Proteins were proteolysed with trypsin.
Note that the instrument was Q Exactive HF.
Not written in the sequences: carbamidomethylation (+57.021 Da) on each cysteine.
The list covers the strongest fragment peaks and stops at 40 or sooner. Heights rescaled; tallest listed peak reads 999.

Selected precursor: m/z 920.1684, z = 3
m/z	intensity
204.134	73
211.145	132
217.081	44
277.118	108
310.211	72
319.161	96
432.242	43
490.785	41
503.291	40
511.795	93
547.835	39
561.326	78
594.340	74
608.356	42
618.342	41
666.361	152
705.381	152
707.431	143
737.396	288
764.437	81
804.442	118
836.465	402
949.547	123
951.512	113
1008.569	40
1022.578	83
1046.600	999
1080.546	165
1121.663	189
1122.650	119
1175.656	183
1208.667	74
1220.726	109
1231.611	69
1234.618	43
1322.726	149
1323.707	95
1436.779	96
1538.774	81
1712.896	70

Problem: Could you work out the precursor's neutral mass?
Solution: 2757.483 Da. Working: subtract the proton mass 1.00728 from the m/z, then multiply by 3.

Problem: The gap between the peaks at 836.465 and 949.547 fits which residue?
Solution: The separation is 113.082, consistent with leucine or isoleucine (L/I) at residue mass 113.084.

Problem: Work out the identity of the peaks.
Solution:
503.29  y4
666.36  y5
737.40  y6
836.47  y7
949.55  y8
1046.60  y9
1175.66  y10
1322.73  y11
1538.77  y13
594.34  b5
707.43  b6
764.44  b7
1008.57  b9
1121.66  b10
561.33  b10(2+)
1220.73  b11
1436.78  b13
1712.90  b15
211.15  internal PI
217.08  internal SE
277.12  internal EF
310.21  internal PIV
608.36  internal PFIHI

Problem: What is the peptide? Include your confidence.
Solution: VPFIHIGPFLVSEFEPIVAYVQTR
Match probability: 0.99
Not ruled out: none in contention

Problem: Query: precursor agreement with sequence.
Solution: That is an error of -2.2 ppm, since the calculated m/z is 920.1704.